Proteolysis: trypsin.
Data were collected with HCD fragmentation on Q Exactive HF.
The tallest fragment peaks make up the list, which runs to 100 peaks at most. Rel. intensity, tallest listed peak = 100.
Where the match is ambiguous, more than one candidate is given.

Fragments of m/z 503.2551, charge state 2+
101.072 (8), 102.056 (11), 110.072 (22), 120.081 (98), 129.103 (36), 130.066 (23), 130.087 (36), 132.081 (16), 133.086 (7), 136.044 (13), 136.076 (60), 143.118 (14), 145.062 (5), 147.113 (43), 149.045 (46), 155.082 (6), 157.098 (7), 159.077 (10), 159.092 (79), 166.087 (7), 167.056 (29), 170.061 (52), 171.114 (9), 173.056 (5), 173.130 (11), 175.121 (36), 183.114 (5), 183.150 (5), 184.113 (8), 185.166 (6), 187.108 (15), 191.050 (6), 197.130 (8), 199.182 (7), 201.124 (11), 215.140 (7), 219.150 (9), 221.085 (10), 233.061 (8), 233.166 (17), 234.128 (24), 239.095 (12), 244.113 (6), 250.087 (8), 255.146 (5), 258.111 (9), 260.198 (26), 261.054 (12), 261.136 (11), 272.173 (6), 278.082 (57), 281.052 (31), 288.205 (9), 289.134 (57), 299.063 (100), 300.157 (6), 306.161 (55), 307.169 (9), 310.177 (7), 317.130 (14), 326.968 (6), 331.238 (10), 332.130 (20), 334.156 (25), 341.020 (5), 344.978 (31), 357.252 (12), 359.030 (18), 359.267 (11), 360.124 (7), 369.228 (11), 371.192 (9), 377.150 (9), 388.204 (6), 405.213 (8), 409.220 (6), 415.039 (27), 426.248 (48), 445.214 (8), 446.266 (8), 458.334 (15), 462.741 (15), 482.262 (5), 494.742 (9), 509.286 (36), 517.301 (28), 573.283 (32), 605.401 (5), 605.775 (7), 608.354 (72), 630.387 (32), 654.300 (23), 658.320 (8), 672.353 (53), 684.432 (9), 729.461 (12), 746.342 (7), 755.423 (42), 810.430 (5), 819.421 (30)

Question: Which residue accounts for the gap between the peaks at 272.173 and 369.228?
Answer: The gap comes to 97.055. The residue that fits is proline (P), residue mass 97.053.

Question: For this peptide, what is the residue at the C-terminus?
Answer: It is arginine (R).

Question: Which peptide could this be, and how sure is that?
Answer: WFVM[Oxidation]GPPR
Chance of being right: 0.99
Alternatives: -

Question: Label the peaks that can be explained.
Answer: {"175.121": "y1", "272.173": "y2", "369.228": "y3", "426.248": "y4", "573.283": "y5", "672.353": "y6", "819.421": "y7", "334.156": "b2", "255.146": "y2-NH3", "409.220": "y4-NH3", "509.286": "y5-CH4SO", "608.354": "y6-CH4SO", "755.423": "y7-CH4SO", "306.161": "a2", "494.742": "p-NH3²⁺", "120.081": "imm(F)", "159.092": "imm(W)"}